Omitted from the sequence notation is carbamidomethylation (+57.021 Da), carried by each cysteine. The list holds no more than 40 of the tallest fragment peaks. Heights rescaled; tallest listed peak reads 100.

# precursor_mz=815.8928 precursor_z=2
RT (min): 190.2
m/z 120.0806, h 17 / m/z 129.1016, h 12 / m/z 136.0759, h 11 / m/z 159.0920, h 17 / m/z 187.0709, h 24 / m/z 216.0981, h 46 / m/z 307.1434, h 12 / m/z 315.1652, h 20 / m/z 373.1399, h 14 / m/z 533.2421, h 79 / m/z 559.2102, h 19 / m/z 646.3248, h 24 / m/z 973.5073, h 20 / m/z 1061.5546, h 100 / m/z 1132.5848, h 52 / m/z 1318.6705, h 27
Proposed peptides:
#1 DAADWVDVILPECK (99%)
PTMs: only the fixed ones
Molecular formula: C72H111N17O24S
Monoisotopic mass: 1629.7709 Da
Intensity explained: 45%
Cleavages seen: 7 of 13
Protein match: SCP domain-containing protein (THAPSDRAFT_20786, B8BQN4)
Protein positions: 448-461
Neutral mass: 1629.771 Da
Fragment matches: 129.1016 y1-H2O | 159.0920 imm(W) | 187.0709 b2 | 307.1434 y2 | 373.1399 b4 | 533.2421 y4 | 559.2102 b5 | 646.3248 y5 | 973.5073 y8

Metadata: Protease for the digest: trypsin. Run on Q Exactive.